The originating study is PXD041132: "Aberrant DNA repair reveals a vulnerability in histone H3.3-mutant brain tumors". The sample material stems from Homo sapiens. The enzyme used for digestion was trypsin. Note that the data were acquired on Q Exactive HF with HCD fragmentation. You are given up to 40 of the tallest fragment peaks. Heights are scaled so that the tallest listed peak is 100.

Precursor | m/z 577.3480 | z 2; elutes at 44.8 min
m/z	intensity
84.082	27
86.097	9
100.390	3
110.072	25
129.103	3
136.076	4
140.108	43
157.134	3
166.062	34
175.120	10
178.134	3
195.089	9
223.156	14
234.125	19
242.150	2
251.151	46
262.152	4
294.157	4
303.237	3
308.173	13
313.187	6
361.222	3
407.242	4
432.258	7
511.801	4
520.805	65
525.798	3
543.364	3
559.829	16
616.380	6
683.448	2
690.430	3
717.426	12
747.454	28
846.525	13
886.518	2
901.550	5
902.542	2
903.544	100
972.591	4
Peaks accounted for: 175.12 is y1 +R, 543.36 is y3 +K(+56.03)K(+56.03), 690.43 is y4 +F, 747.45 is y5 +G, 846.53 is y6 +V, 903.54 is y7 +G, 520.81 is y8++ +H, 251.15 is b2 +IH, 308.17 is b3 +G, 407.24 is b4 +V, 886.52 is y7-NH3, 223.16 is a2, 195.09 is internal HG, 294.16 is internal HGV, 86.10 is imm(L/I), 110.07 is imm(H)
Candidates, best first:
#1 IHGVGFK(+56.03)K(+56.03)R: good, 90%
Chemical formula: C54H88N16O12
Theoretical neutral mass: 1152.6768 Da
Precursor error: +4.1 ppm
Cleavages seen: 7 of 8
Protein match: Large ribosomal subunit protein eL31 (RPL31, P62899)
Position in protein: 33-41
Organism: Homo sapiens
Neutral mass: 1152.681 Da